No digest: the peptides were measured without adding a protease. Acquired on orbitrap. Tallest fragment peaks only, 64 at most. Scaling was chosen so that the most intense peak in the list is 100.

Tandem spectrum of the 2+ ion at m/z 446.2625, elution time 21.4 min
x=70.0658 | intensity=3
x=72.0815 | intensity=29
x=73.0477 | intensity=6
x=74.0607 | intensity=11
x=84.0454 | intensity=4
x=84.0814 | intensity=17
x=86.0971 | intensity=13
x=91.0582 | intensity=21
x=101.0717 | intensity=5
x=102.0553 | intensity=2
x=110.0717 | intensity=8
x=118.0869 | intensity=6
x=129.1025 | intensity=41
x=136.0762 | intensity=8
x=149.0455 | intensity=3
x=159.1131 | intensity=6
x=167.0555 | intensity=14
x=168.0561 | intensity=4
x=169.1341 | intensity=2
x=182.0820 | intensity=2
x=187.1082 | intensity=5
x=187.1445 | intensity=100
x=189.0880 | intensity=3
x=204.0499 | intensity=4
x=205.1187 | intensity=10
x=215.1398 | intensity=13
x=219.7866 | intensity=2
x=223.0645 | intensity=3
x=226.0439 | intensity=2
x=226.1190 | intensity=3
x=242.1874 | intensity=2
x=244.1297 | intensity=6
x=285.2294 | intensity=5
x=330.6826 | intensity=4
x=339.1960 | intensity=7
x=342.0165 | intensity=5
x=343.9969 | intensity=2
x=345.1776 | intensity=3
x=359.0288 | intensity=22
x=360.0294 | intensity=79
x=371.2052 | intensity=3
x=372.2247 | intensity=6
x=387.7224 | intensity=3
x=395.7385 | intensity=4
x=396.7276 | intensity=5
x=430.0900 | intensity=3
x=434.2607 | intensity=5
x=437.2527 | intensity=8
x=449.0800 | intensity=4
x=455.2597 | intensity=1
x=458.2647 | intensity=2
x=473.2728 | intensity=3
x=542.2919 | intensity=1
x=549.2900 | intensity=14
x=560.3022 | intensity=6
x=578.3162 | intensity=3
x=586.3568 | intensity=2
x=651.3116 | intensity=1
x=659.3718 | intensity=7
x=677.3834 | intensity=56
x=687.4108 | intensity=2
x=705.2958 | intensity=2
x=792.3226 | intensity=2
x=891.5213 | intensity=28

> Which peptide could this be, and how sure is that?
{"TLKDKTSV": 0.99}

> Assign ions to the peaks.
[(72.0815, "Imm-V"), (74.0607, "a1+"), (84.0814, "Imm-K-NH3"), (86.0971, "Imm-L/I"), (118.0869, "y1+"), (187.1082, "y2-H2O+"), (187.1445, "a2+"), (189.0880, "TS internal"), (205.1187, "y2+"), (215.1398, "b2+"), (242.1874, "LK internal"), (244.1297, "KD internal"), (330.6826, "y6-NH3++"), (339.1960, "y6++"), (345.1776, "DKT internal"), (372.2247, "KDK internal"), (387.7224, "b7++"), (395.7385, "y7++"), (434.2607, "y4+"), (437.2527, "precursor-H2O++"), (458.2647, "b4+"), (473.2728, "KDKT internal"), (549.2900, "y5+"), (586.3568, "b5+"), (659.3718, "y6-H2O+"), (677.3834, "y6+"), (687.4108, "b6+"), (891.5213, "precursor+")]

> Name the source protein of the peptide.
Tyrosine-protein kinase Fer (FER, P16591), residues 581 to 588.

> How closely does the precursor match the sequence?
Theoretical m/z = 446.2609, thus error = +3.5 ppm.

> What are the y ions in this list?
y1, y2, y4, y5, y6 and y7.